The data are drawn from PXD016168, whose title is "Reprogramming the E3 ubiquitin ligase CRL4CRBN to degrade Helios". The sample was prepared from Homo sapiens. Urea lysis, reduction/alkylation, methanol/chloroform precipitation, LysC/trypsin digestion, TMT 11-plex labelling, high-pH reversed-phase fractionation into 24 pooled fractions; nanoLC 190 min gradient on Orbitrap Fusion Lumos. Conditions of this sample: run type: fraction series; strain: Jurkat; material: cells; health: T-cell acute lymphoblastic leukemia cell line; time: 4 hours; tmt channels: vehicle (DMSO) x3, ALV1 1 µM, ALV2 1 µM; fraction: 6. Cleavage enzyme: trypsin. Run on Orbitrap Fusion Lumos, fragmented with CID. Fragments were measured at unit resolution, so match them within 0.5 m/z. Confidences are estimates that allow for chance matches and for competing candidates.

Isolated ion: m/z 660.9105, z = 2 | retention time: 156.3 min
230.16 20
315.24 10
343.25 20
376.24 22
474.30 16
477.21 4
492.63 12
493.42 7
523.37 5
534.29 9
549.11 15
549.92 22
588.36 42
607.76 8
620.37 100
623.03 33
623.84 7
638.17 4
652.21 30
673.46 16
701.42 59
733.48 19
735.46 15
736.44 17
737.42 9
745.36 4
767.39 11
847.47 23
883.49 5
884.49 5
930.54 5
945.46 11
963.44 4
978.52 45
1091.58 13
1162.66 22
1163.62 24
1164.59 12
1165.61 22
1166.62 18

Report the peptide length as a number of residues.
Number of residues: 7.

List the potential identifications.
[TMT6plex]-IMNLPFK[TMT6plex]
ID confidence: confident
Runners-up: -

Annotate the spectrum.
y3 at 620.37, b4 at 701.42, y6 at 978.52, b3 at 588.36, parent-H2O^2+ at 652.21, y5 at 847.47, y1 at 376.24, b1 at 343.25, y4 at 733.48, a4 at 673.46, b2 at 474.30, b6 at 945.46, a1 at 315.24, y2 at 523.37

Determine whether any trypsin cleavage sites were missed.
Zero missed sites.

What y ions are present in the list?
y1, y2, y3, y4, y5 and y6.

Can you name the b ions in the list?
b1, b2, b3, b4 and b6.